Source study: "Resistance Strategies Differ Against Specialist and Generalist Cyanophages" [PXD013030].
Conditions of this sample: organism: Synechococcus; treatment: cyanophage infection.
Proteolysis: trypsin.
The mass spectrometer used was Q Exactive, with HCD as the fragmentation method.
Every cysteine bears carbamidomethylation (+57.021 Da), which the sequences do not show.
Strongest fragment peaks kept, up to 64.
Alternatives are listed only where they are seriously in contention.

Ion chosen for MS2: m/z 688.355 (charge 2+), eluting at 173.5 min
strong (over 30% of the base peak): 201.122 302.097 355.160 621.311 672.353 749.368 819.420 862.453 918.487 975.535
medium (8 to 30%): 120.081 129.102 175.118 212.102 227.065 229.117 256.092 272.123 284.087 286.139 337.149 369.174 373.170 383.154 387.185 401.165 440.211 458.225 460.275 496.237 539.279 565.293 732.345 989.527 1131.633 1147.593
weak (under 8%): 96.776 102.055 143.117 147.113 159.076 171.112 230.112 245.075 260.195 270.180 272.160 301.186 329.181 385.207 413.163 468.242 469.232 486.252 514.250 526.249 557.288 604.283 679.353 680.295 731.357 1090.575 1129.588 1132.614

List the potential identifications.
{"DIGTAVFPDAELK": "99%"}

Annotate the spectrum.
102.055 = immonium E, 120.081 = immonium F, 129.102 = y1-H2O, 143.117 = int(IG-CO), 147.113 = y1, 159.076 = int(GT), 171.112 = int(IG), 201.122 = a2, 212.102 = int(GTA-H2O), 229.117 = b2, 230.112 = int(GTA), 260.195 = y2, 272.160 = int(IGT), 286.139 = b3, 329.181 = int(GTAV), 369.174 = b4-H2O, 387.185 = b4, 413.163 = int(PDAE), 440.211 = b5-H2O, 458.225 = b5, 460.275 = y4, 526.249 = int(PDAEL), 539.279 = b6-H2O, 557.288 = b6, 565.293 = y11-H2O++, 672.353 = y6, 679.353 = p-H2O++, 819.420 = y7, 918.487 = y8, 989.527 = y9, 1090.575 = y10, 1129.588 = y11-H2O, 1147.593 = y11

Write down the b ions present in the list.
b2, b3, b4, b5 and b6.

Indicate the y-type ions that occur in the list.
y1, y2, y4, y6, y7, y8, y9, y10 and y11.

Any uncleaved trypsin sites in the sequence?
It has none.